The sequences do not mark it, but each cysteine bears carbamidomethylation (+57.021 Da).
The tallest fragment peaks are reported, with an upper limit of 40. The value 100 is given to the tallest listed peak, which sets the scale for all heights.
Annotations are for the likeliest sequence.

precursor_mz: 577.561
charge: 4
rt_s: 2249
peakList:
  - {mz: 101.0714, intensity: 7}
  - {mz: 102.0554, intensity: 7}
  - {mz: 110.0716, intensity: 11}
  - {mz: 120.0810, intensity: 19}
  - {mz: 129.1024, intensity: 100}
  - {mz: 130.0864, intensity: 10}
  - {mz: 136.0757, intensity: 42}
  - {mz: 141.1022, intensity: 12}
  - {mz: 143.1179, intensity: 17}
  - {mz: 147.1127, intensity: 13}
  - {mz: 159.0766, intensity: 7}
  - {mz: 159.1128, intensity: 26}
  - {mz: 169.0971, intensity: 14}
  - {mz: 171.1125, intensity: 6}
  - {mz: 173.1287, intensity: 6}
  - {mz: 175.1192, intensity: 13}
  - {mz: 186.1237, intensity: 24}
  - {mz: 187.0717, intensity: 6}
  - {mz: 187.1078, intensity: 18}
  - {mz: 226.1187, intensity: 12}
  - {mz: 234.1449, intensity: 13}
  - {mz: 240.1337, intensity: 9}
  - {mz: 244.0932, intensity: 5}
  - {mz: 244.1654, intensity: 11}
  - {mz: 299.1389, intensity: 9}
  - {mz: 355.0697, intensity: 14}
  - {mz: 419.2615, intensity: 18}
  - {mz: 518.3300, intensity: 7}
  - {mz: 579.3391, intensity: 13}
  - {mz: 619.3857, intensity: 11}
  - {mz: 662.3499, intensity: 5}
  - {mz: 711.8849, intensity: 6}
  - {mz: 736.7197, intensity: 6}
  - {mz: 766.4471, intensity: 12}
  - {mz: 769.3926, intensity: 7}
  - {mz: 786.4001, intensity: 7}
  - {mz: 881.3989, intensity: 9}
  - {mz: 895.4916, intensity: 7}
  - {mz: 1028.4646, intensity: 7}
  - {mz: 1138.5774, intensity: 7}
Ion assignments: 419.2615 is y4, 518.3300 is y5 +V, 766.4471 is y7 +FT, 895.4916 is y8 +E, 1138.5774 is y10 +DQ, 662.3499 is y12^2 +GK, 711.8849 is y13^2 +V, 769.3926 is y14^2 +D, 736.7197 is y21^3, 187.1078 is b2 +VS, 186.1237 is y2-H2O, 169.0971 is b2-H2O, 226.1187 is b3-H2O, 159.1128 is a2, 101.0714 is immonium Q, 102.0554 is immonium E, 120.0810 is immonium F
Top candidate: VSGLGEKVDVGKDQEFTVKSKG (prob. 99%)
Formula: C100H167N27O35
Theoretical neutral mass: 2306.2118 Da
Bonds covered: 10 of 21
From protein: Filamin-A (FLNA, P21333)
Protein positions: 976-997
Measured neutral mass: 2306.215 Da

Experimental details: Sample source (organism): Homo sapiens. Experimental condition: material: peripheral blood mononuclear cells; treatment: inflammatory stimulation plus dexamethasone; extract: nuclear proteins; method: Q Exactive LC-MS/MS. Precursors were fragmented using HCD.